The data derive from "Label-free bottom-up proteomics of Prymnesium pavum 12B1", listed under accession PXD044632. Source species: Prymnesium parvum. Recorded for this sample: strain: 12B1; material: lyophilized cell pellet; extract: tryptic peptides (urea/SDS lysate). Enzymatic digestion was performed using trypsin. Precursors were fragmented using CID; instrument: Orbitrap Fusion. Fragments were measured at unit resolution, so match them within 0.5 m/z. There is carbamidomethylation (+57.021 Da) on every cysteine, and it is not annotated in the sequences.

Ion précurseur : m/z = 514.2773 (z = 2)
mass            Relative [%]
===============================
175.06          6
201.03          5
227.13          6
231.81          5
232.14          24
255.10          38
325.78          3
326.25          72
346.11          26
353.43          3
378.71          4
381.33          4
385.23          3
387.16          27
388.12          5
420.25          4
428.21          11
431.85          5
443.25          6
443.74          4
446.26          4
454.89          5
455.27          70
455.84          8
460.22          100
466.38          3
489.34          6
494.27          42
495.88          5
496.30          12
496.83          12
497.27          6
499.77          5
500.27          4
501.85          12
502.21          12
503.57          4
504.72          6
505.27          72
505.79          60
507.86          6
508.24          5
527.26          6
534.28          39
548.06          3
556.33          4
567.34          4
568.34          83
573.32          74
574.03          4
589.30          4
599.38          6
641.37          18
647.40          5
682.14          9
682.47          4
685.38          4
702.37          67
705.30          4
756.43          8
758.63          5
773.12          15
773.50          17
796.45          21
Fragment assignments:
y1 +R 175.06
y2 +G 232.14
y3 +N 346.11
y4 +N 460.22
y5 +I 573.32
y6 +E 702.37
y7 +A 773.50
y7^2 387.16
b2 +[Formyl]-LL 255.10
b3 +A 326.25
b4 +E 455.27
b5 +I 568.34
b6 +N 682.47
b7 +N 796.45
y4-17 443.25
y5-17 556.33
y6-17 685.38
y7-17 756.43
a2 227.13
precursor-18^2 505.27
Proposed sequence: [Formyl]-LLAEINNGR (confidence 0.70); [Formyl]-LIAELNNGR (confidence 0.15); [Formyl]-LLAELNNGR (confidence 0.10)
Observed mass: 1026.540 Da